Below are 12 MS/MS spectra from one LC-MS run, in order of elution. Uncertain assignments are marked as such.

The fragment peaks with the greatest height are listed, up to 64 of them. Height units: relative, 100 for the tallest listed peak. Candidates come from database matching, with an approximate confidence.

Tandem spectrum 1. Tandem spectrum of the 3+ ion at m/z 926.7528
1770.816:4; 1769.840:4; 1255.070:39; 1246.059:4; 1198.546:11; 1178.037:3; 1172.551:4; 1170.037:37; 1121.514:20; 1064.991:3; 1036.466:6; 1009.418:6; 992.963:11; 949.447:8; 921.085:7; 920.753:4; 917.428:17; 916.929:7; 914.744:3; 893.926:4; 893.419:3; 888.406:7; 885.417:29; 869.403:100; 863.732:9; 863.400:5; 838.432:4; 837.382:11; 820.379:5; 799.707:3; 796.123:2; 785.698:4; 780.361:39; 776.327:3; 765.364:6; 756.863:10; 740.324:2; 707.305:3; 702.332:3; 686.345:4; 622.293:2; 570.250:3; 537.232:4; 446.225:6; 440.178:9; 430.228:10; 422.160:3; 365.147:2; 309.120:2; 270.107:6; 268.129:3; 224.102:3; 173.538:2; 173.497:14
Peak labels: 446.225 is y4 | 702.332 is y7 | 622.293 is y13(2+) | 756.863 is y16(2+) | 1769.840 is y19 | 885.417 is y19(2+) | 949.447 is y21(2+) | 992.963 is y22(2+) | 1036.466 is y23(2+) | 1064.991 is y24(2+) | 1121.514 is y25(2+) | 1170.037 is y26(2+) | 1198.546 is y27(2+) | 1255.070 is y28(2+) | 869.403 is y29(3+) | 888.406 is y30(3+) | 270.107 is b3 | 440.178 is b5 | 537.232 is b6 | 707.305 is b8 | 1009.418 is b12 | 820.379 is y18-NH3(2+) | 1246.059 is y28-H2O(2+) | 365.147 is b4-H2O | 422.160 is b5-H2O | 776.327 is b9-H2O | 920.753 is precursor-H2O(3+) | 921.085 is precursor-NH3(3+) | 268.129 is int(GPP[Oxidation])
Candidate: DGPP[Oxidation]GPP[Oxidation]GSSGAP[Oxidation]GSP[Oxidation]GVSGPKGDAGQP[Oxidation]GEK (confidence 0.20); DGPP[Oxidation]GPP[Oxidation]GSSGAP[Oxidation]GSP[Oxidation]GVSGP[Oxidation]KGDAGQPGEK (confidence 0.10); DGPP[Oxidation]GPP[Oxidation]GSSGAP[Oxidation]GSPGVSGP[Oxidation]KGDAGQP[Oxidation]GEK (confidence 0.10); anything else (confidence 0.60)
These differ only in where the modification sits.

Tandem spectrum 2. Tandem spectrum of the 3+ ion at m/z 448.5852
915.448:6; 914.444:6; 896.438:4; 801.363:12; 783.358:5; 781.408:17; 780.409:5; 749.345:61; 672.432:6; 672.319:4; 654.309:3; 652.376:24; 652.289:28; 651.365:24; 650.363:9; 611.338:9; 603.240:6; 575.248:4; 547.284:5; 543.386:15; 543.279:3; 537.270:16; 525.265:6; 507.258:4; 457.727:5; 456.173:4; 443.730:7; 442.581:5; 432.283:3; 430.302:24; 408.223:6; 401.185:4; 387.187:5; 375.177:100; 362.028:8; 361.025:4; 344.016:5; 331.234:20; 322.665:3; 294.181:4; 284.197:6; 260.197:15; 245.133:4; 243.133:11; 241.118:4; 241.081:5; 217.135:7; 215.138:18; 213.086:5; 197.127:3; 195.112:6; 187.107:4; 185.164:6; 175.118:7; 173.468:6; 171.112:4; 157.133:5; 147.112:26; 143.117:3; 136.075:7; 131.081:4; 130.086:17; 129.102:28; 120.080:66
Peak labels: 147.112 is y1 | 260.197 is y2 | 331.234 is y3 | 430.302 is y4 | 543.386 is y5 | 672.432 is y6 | 543.279 is b4 | 672.319 is b5 | 801.363 is b6 | 401.185 is b6(2+) | 914.444 is b7 | 457.727 is b7(2+) | 507.258 is b8(2+) | 130.086 is y1-NH3 | 525.265 is b4-H2O | 654.309 is b5-H2O | 783.358 is b6-H2O | 896.438 is b7-H2O | 129.102 is a1 | 442.581 is precursor-H2O(3+) | 284.197 is int(LVA) | 387.187 is int(KEE) | 915.448 is b7+i
Candidate: [Formyl]-KKEEEELVALK (confidence 0.55); K[Formyl]KEEEELVALK (confidence 0.15); KK[Formyl]EEEELVALK (confidence 0.15)
These differ only in where the modification sits.

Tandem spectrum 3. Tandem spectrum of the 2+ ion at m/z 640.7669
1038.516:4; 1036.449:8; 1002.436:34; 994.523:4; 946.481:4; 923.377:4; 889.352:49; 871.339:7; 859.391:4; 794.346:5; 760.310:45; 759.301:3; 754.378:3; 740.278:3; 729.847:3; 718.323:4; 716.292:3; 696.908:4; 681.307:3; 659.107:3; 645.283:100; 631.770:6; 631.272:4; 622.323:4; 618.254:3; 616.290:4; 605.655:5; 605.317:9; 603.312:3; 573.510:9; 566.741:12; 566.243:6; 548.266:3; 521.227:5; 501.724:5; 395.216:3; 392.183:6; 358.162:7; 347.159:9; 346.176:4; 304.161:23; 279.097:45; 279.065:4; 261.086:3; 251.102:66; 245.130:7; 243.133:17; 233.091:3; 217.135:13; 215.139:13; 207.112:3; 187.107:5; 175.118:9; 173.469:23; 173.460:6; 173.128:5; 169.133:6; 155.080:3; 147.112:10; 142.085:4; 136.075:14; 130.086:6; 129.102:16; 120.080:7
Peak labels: 175.118 is y1 | 304.161 is y2 | 645.283 is y5 | 760.310 is y6 | 889.352 is y7 | 1002.436 is y8 | 501.724 is y8(2+) | 279.097 is b2 | 392.183 is b3 | 521.227 is b4 | 871.339 is y7-H2O | 261.086 is b2-H2O | 251.102 is a2 | 215.139 is int(LE-CO) | 243.133 is int(LE) | 358.162 is int(LED) | 136.075 is Y immonium
Candidate: N[Deamidated]YLEDPEDER (confidence 0.98)
Mods: deamidation on N1
Matched intensity: 63%
Cleavages seen: 6 of 9

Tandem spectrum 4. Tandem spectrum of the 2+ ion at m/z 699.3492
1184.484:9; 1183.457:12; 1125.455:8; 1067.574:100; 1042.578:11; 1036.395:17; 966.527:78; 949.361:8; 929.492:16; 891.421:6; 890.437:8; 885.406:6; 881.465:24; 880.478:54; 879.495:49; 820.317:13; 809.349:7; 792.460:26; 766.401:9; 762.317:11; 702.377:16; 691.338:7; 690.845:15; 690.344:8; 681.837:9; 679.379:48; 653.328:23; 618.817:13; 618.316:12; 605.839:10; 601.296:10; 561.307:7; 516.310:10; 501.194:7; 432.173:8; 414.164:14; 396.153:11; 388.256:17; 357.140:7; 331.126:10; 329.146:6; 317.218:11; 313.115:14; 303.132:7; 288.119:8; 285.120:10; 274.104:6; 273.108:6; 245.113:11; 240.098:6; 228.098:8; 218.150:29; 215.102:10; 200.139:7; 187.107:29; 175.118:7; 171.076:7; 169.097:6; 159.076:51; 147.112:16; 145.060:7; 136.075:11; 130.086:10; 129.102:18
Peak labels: 147.112 is y1 | 218.150 is y2 | 317.218 is y3 | 388.256 is y4 | 516.310 is y5 | 679.379 is y6 | 792.460 is y7 | 879.495 is y8 | 966.527 is y9 | 1067.574 is y10 | 145.060 is b2 | 331.126 is b4 | 432.173 is b5 | 129.102 is y1-H2O | 130.086 is y1-NH3 | 200.139 is y2-H2O | 618.316 is y12-H2O(2+) | 313.115 is b4-H2O | 414.164 is b5-H2O | 501.194 is b6-H2O | 303.132 is a4 | 690.344 is precursor-H2O(2+) | 274.104 is int(SN[Deamidated]A) | 288.119 is int(N[Deamidated]AT) | 136.075 is Y immonium | 618.817 is y12-H2O(2+)+i
Candidate: GSN[Deamidated]ATSSLYQAVAK (confidence 0.98)
Mods: deamidation on N3
Matched intensity: 53%
Cleavages seen: 11 of 13

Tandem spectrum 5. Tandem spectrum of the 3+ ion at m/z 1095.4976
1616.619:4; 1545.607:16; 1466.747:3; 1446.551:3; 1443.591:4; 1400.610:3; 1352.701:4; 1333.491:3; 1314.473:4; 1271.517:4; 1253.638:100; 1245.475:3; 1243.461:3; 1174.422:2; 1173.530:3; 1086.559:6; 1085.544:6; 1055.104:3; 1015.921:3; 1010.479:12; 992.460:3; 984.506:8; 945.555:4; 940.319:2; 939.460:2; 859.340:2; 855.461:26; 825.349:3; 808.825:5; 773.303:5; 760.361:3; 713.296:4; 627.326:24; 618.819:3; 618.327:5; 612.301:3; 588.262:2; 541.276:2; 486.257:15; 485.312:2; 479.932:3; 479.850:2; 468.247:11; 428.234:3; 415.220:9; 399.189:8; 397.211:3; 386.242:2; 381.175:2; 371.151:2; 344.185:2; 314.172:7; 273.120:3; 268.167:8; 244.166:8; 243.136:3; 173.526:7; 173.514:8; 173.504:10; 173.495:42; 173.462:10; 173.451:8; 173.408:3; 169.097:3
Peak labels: 244.166 is y2 | 386.242 is y4 | 485.312 is y5 | 855.461 is y9 | 428.234 is y9(2+) | 984.506 is y10 | 1085.544 is y11 | 1253.638 is y13 | 627.326 is y13(2+) | 1352.701 is y14 | 1466.747 is y15 | 415.220 is b4 | 486.257 is b5 | 859.340 is b8 | 1271.517 is b12 | 1443.591 is b14 | 618.327 is y13-H2O(2+) | 618.819 is y13-NH3(2+) | 268.167 is b3-H2O | 397.211 is b4-H2O | 468.247 is b5-H2O | 169.097 is int(AP) | 243.136 is int(LE) | 273.120 is int(SAN) | 314.172 is int(LEA) | 344.185 is int(TLE) | 399.189 is int(PATE)
Candidate: ATLEAPDC[Carboxymethyl]GPEETASESANVPATEPSGEVAAPK selected as M+1 (confidence 0.90)
Mods: carboxymethylation on C8
Matched intensity: 58%
Cleavages seen: 14 of 32

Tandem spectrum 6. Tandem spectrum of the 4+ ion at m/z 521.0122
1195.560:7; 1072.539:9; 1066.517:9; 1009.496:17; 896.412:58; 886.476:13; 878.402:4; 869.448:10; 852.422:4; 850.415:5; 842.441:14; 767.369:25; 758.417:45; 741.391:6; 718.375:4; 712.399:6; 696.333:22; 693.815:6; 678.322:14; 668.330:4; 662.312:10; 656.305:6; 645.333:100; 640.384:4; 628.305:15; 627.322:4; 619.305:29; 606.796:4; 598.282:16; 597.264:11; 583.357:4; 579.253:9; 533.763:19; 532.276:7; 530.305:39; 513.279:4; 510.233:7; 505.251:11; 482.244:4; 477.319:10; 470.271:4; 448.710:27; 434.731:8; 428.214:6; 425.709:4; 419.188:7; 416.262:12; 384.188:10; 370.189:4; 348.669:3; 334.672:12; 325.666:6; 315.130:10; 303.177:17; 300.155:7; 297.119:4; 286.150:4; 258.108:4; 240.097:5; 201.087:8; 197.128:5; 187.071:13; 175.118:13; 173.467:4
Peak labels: 175.118 is y1 | 303.177 is y2 | 416.262 is y3 | 530.305 is y4 | 645.333 is y5 | 758.417 is y6 | 886.476 is y7 | 1072.539 is y9 | 510.233 is b4 | 597.264 is b5 | 696.333 is b6 | 348.669 is b6(2+) | 767.369 is b7 | 384.188 is b7(2+) | 896.412 is b8 | 448.710 is b8(2+) | 1009.496 is b9 | 505.251 is b9(2+) | 1066.517 is b10 | 533.763 is b10(2+) | 1195.560 is b11 | 598.282 is b11(2+) | 662.312 is b12(2+) | 286.150 is y2-NH3 | 513.279 is y4-NH3 | 627.322 is y5-H2O | 628.305 is y5-NH3 | 741.391 is y6-NH3 | 869.448 is y7-NH3 | 579.253 is b5-H2O | 678.322 is b6-H2O | 878.402 is b8-H2O | 187.071 is int(AD) | 201.087 is int(AE) | 240.097 is int(EQ-H2O) | 258.108 is int(EQ) | 297.119 is int(GEQ-H2O) | 300.155 is int(VAE) | 315.130 is int(GEQ) | 428.214 is int(LGEQ)
Candidate: K[Carboxymethyl]HADSVAELGEQIDNLQR (confidence 0.70); anything else (confidence 0.30)

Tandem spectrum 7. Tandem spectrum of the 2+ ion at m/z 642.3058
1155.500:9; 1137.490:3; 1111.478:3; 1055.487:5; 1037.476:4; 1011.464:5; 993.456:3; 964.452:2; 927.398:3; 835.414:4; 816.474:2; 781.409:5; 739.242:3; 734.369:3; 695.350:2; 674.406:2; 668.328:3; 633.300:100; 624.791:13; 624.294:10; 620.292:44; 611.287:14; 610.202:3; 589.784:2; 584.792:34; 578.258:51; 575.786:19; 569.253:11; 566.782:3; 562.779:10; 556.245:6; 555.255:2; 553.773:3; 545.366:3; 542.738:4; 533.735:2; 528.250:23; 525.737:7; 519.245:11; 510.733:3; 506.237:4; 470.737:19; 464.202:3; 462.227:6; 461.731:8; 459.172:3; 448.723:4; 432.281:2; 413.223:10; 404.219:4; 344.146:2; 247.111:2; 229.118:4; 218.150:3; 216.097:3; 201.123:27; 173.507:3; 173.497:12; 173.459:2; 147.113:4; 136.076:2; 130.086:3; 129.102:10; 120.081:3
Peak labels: none
Candidate: no reliable match

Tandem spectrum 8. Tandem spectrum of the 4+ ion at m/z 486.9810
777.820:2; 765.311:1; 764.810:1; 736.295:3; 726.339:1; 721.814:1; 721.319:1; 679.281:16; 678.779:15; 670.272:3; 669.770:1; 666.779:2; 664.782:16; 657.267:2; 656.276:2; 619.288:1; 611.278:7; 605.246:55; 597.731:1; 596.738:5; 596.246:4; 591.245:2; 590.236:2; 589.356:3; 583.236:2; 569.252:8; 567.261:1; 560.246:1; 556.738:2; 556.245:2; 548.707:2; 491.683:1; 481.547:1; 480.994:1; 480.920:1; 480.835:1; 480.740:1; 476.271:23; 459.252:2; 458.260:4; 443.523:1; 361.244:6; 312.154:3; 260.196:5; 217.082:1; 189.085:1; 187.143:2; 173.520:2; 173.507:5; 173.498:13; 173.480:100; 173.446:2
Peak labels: 260.196 is y2 | 361.244 is y3 | 476.271 is y4 | 589.356 is y5 | 726.339 is y12(2+) | 611.278 is y15(3+) | 605.246 is b10(2+) | 678.779 is b11(2+) | 458.260 is y4-H2O | 312.154 is b5-H2O(2+) | 596.246 is b10-H2O(2+) | 596.738 is b10-NH3(2+) | 669.770 is b11-H2O(2+) | 670.272 is b11-NH3(2+) | 679.281 is b11(2+)+i
Candidate: LNEHFLNTSDFLDTIK, carrying a calcium ion in place of two protons (+37.947 Da) at an undetermined site (confidence 0.40); anything else (confidence 0.60)

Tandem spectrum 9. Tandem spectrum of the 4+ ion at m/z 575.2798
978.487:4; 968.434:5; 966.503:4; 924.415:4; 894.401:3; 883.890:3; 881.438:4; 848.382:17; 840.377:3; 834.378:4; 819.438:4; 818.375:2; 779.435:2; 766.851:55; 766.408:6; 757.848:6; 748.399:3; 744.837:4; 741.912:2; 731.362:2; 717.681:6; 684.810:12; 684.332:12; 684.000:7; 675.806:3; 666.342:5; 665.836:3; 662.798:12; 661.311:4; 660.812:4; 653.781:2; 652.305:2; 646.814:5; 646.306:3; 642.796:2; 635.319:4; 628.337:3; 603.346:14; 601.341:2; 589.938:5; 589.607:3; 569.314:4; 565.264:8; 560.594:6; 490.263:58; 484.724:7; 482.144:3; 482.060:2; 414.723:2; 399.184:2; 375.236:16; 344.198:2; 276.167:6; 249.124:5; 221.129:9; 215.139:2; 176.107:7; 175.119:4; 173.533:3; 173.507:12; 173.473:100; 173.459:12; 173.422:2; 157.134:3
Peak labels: 175.119 is y1 | 276.167 is y2 | 375.236 is y3 | 490.263 is y4 | 603.346 is y5 | 766.408 is y6 | 881.438 is y7 | 978.487 is y8 | 665.836 is y12(2+) | 840.377 is y15(2+) | 883.890 is y16(2+) | 249.124 is b2 | 968.434 is b9 | 748.399 is y6-H2O | 344.198 is b3-H2O | 601.341 is b6-H2O | 221.129 is a2 | 565.264 is int(PPGTPD) | 666.342 is y12(2+)+i
Candidate: FTLAVSPVDPPGTPDYIDVTR with a calcium ion in place of two protons (+37.947 Da); the site is not settled (confidence 0.90)

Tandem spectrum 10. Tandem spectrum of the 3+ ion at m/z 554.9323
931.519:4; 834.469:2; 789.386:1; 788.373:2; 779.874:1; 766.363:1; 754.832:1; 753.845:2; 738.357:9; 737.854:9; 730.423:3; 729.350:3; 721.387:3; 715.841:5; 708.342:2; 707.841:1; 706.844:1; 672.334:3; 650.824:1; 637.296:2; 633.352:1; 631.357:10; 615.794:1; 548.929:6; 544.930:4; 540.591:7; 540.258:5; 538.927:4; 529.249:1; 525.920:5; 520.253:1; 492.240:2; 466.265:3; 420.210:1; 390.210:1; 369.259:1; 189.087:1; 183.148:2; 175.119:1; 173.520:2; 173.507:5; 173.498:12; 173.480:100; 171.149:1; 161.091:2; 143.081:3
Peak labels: 175.119 is y1 | 390.210 is y3 | 615.794 is y10(2+) | 672.334 is y11(2+) | 737.854 is y12(2+) | 492.240 is y12(3+) | 788.373 is y13(2+) | 525.920 is y13(3+) | 189.087 is b2 | 161.091 is a2 | 548.929 is precursor-H2O(3+) | 738.357 is y12(2+)+i
Candidate: STMINYLLGLENTR with a calcium ion in place of two protons (+37.947 Da) (unlocalised) (confidence 0.40); anything else (confidence 0.60)

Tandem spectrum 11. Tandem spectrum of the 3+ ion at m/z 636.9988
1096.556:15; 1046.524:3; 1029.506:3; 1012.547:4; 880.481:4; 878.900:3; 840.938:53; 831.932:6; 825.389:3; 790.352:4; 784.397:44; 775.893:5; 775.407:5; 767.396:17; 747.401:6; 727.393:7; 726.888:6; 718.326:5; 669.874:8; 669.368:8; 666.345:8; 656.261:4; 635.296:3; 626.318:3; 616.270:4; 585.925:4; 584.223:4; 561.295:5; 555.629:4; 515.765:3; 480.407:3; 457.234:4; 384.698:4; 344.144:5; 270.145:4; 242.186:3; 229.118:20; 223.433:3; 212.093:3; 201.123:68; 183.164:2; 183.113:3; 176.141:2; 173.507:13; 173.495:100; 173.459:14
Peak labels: 666.345 is y5 | 767.396 is y6 | 880.481 is y7 | 1096.556 is y9 | 669.368 is y11(2+) | 726.888 is y12(2+) | 784.397 is y13(2+) | 840.938 is y14(2+) | 229.118 is b2 | 457.234 is b4 | 1029.506 is b9 | 775.893 is y13-NH3(2+) | 831.932 is y14-H2O(2+) | 201.123 is a2 | 242.186 is int(LK) | 344.144 is int(LDD) | 669.874 is y11(2+)+i | 727.393 is y12(2+)+i
Candidate: DLLDDLKSELTGK[Carboxymethyl]FEK (confidence 0.65); DLLDDLKSELTGKFEK[Carboxymethyl] (confidence 0.05); anything else (confidence 0.30)
These differ only in where the modification sits.

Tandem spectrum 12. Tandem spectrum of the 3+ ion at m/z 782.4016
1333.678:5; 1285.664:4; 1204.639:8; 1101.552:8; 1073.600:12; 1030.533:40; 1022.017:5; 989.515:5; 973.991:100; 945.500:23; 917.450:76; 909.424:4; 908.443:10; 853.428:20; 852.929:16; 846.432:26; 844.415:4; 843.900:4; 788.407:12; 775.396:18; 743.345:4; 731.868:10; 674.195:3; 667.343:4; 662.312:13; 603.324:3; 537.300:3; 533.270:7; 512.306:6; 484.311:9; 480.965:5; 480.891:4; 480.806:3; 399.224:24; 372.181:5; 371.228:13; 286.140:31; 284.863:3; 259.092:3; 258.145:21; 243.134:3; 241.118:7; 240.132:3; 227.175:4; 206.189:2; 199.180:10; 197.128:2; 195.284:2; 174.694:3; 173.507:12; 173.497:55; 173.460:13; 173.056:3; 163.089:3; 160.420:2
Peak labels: 533.270 is y4 | 662.312 is y5 | 775.396 is y6 | 846.432 is y7 | 945.500 is y8 | 1073.600 is y9 | 537.300 is y9(2+) | 1204.639 is y10 | 1333.678 is y11 | 667.343 is y11(2+) | 731.868 is y12(2+) | 788.407 is y13(2+) | 852.929 is y14(2+) | 917.450 is y15(2+) | 973.991 is y16(2+) | 1030.533 is y17(2+) | 173.056 is b2 | 286.140 is b3 | 399.224 is b4 | 512.306 is b5 | 844.415 is y14-NH3(2+) | 908.443 is y15-H2O(2+) | 1022.017 is y17-NH3(2+) | 258.145 is a3 | 371.228 is a4 | 484.311 is a5 | 199.180 is int(LL-CO) | 227.175 is int(LL) | 243.134 is int(LE) | 259.092 is int(EE) | 853.428 is y14(2+)+i
Candidate: N[Deamidated]GLLLEELEEMKVALEQTER (confidence 0.98)
Mods: deamidation on N1
Matched intensity: 77%
Cleavages seen: 15 of 19

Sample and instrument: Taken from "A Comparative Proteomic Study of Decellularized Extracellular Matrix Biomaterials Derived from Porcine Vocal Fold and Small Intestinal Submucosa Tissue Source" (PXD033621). Organism(s): Sus scrofa. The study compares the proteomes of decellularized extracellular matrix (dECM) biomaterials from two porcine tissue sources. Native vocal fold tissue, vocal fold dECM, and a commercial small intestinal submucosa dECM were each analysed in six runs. Conditions of this sample: material: vocal fold; treatment: native (not decellularized). Proteins were cut into peptides with trypsin. Tandem mass spectra were obtained on Orbitrap Fusion.